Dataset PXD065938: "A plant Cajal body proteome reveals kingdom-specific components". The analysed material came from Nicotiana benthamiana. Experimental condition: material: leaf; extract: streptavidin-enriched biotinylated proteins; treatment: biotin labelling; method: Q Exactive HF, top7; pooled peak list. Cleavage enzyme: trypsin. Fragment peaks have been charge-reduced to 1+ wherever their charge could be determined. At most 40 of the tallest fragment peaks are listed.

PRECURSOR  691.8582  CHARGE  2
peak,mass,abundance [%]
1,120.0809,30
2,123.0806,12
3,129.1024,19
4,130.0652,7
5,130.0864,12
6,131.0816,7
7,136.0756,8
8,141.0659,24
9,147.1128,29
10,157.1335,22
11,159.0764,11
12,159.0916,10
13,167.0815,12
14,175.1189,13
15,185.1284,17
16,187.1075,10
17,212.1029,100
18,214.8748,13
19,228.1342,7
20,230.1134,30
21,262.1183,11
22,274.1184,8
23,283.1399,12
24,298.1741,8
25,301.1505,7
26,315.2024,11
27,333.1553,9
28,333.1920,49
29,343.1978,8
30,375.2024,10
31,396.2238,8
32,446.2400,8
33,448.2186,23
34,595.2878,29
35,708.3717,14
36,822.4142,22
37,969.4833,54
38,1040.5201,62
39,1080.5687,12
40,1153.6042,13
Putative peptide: GTALAFNLFDWK
Confidence in the match: 99%
Mods: none; Molecular formula: C67H95N15O17; Calculated mass: 1381.7030 Da; Bonds covered: 10 of 11; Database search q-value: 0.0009; Order not shown by the fragments: G1-T2
Peak labels:
147.1128 → y1 +K
333.1920 → y2 +W
448.2186 → y3 +D
595.2878 → y4 +F
708.3717 → y5 +L
822.4142 → y6 +N
969.4833 → y7 +F
1040.5201 → y8 +A
1153.6042 → y9 +L
159.0764 → b2 +GT
230.1134 → b3 +A
343.1978 → b4 +L
129.1024 → y1-H2O
130.0864 → y1-NH3
141.0659 → b2-H2O
212.1029 → b3-H2O
396.2238 → b5-H2O
131.0816 → a2
315.2024 → a4
157.1335 → internal-AL-CO
185.1284 → internal-AL
228.1342 → internal-NL
262.1183 → internal-FN
333.1553 → internal-AFN
375.2024 → internal-FNL
446.2400 → internal-LAFN
120.0809 → immonium F
159.0916 → immonium W